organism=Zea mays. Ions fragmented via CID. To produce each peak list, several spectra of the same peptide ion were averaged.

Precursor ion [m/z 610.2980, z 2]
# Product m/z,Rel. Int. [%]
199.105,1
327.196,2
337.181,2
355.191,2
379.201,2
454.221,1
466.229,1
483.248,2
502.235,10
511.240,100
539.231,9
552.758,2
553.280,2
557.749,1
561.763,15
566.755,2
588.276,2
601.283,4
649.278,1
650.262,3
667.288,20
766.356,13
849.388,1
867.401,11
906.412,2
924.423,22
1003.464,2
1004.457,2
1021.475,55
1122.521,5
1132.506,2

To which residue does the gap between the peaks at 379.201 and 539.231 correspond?
The residue matching the gap of 160.030 is cysteine (C) with carbamidomethylation, residue mass 160.031.

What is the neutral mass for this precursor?
Applying (m/z − 1.00728) × 2 yields 1218.581 Da.

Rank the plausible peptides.
PTPGTVQC[Carbamidomethyl]FGR
How sure: very strong, 99%

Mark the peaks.
* 379.201 = y3+
* 539.231 = y4+
* 667.288 = y5+
* 766.356 = y6+
* 867.401 = y7+
* 924.423 = y8+
* 1021.475 = y9+
* 511.240 = y9++
* 1122.521 = y10+
* 561.763 = y10++
* 199.105 = b2+
* 454.221 = b5+
* 650.262 = y5-NH3+
* 849.388 = y7-H2O+
* 906.412 = y8-H2O+
* 1003.464 = y9-H2O+
* 502.235 = y9-H2O++
* 552.758 = y10-H2O++
* 601.283 = precursor-H2O++
* 355.191 = int(PGTV)
* 483.248 = int(PGTVQ)

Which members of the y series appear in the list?
y3, y4, y5, y6, y7, y8, y9 and y10.

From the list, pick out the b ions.
b2 and b5.

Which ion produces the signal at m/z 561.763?
m/z 561.763, ion y10++, the last 10 residues (TPGTVQCFGR), charge 2+.